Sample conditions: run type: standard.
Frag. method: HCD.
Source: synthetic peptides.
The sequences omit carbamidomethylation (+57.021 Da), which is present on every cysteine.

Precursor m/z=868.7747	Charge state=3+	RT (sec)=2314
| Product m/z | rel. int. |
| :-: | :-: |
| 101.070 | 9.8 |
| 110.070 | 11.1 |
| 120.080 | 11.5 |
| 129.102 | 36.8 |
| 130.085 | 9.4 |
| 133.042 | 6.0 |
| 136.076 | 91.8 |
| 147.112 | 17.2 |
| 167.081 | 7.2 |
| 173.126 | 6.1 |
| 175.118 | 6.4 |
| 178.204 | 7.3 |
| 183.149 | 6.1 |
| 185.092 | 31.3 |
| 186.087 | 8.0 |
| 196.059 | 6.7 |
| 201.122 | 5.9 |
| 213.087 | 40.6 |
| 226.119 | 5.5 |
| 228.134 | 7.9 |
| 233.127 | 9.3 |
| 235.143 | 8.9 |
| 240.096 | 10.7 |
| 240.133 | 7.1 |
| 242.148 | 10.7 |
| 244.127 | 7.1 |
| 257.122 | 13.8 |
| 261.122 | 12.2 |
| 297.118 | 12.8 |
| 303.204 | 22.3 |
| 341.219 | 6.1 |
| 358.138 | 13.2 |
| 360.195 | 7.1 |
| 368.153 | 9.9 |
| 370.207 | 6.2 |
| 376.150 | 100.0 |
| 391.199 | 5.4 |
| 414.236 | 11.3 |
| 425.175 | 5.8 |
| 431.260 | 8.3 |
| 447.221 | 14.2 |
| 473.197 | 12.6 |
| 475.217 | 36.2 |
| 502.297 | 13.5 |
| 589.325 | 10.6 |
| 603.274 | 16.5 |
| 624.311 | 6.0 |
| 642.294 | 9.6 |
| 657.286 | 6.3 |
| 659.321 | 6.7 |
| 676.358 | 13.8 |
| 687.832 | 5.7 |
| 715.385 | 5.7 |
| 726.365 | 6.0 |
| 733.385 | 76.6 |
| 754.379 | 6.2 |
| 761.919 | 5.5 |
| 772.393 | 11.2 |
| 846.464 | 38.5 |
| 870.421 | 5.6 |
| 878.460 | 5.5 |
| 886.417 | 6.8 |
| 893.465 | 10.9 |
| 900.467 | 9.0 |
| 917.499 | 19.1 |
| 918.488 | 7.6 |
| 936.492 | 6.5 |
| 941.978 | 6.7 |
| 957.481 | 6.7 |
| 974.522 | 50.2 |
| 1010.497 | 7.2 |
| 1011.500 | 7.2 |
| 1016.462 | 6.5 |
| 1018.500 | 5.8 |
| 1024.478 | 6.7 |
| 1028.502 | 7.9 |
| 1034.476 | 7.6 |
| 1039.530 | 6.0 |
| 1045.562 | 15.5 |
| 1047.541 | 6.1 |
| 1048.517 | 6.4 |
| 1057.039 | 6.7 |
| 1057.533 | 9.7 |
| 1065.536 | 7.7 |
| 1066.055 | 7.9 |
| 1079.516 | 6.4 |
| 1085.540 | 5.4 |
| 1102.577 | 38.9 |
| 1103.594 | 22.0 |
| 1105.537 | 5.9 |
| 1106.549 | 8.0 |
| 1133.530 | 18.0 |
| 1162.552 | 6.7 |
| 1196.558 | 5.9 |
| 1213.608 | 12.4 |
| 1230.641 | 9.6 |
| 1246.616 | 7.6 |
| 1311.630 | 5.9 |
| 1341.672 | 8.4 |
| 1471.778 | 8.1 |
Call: DPYVQMDKGVLQQGAGALGSSAQGVK, high
Modifications: none | Chemical formula: C111H182N32O38S | Theoretical neutral mass: 2603.3014 Da | Error: +0.4 ppm | Explained intensity: 72%
Annotation: 101.070 (immonium Q) | 129.102 (y1-H2O) | 130.085 (y1-NH3) | 136.076 (immonium Y) | 147.112 (y1) | 185.092 (a2) | 186.087 (QG internal) | 213.087 (b2) | 228.134 (VQ internal) | 233.127 (PY-CO internal) | 242.148 (LQ internal) | 244.127 (DK internal) | 257.122 (QQ internal) | 261.122 (PY internal) | 303.204 (y3) | 341.219 (VLQ internal) | 358.138 (b3-H2O) | 370.207 (LQQ internal) | 376.150 (b3) | 391.199 (YVQ internal) | 414.236 (y4-NH3) | 431.260 (y4) | 447.221 (a4) | 475.217 (b4) | 502.297 (y5) | 589.325 (y6) | 603.274 (b5) | 676.358 (y7) | 687.832 (b12²⁺) | 715.385 (y8-H2O) | 733.385 (y8) | 846.464 (y9) | 900.467 (y10-NH3) | 917.499 (y10) | 957.481 (y11-NH3) | 974.522 (y11) | 1016.462 (b9-H2O) | 1034.476 (b9) | 1045.562 (y12) | 1057.039 (y22-NH3²⁺) | 1057.533 (y22-NH3²⁺+i) | 1065.536 (y22²⁺) | 1085.540 (y13-NH3) | 1102.577 (y13) | 1105.537 (a10) | 1106.549 (a10+i) | 1133.530 (b10) | 1213.608 (y14-NH3) | 1230.641 (y14) | 1246.616 (b11) | 1341.672 (y15-NH3) | 1471.778 (y16)